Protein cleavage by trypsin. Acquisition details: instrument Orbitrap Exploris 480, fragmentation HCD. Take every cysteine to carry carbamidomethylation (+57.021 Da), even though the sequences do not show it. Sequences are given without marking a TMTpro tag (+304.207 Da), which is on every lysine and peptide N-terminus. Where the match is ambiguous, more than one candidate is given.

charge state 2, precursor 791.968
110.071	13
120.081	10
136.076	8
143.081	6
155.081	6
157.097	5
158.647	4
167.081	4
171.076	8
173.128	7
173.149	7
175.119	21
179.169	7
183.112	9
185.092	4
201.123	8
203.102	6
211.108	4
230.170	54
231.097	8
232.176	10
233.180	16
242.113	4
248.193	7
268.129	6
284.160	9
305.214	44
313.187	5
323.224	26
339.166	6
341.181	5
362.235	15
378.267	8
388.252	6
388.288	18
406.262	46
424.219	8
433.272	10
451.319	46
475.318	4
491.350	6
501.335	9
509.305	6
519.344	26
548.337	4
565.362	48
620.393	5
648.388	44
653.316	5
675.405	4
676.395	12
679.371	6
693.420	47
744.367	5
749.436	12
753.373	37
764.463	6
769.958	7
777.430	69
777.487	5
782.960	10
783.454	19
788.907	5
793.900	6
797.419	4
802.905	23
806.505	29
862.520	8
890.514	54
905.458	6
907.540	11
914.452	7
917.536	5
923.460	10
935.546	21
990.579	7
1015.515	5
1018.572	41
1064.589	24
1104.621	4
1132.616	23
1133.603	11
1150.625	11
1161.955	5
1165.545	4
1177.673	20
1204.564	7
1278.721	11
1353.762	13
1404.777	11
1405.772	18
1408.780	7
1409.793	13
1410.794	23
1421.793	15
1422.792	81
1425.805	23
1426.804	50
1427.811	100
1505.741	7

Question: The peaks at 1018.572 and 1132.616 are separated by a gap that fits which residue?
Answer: It works out to 114.044, which fits asparagine (N) (residue mass 114.043).

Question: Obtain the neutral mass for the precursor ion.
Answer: Multiplying (m/z − 1.00728) by 2 gives a neutral mass of 1581.921 Da.

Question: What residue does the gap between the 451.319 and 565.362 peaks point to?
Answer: Subtraction gives 114.043, which matches the residue mass of asparagine (N) (114.043).

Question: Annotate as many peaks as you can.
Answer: 451.319: y1; 565.362: y2; 693.420: y3; 806.505: y4; 935.546: y5; 1064.589: y6; 1177.673: y7; 406.262: b1; 519.344: b2; 648.388: b3; 777.430: b4; 890.514: b5; 1018.572: b6; 1132.616: b7; 548.337: y2-NH3; 675.405: y3-H2O; 676.395: y3-NH3; 917.536: y5-H2O; 501.335: b2-H2O; 378.267: a1; 491.350: a2; 620.393: a3; 749.436: a4; 862.520: a5; 990.579: a6; 1104.621: a7; 782.960: parent-H2O++; 783.454: parent-NH3++; 305.214: tag ion

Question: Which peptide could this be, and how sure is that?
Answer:
1. TIEELQNK (0.99)

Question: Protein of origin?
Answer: Keratin, type I cytoskeletal 17 (KRT17, Q04695), residues 137 to 144.

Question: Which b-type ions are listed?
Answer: b1, b2, b3, b4, b5, b6 and b7.

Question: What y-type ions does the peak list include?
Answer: y1, y2, y3, y4, y5, y6 and y7.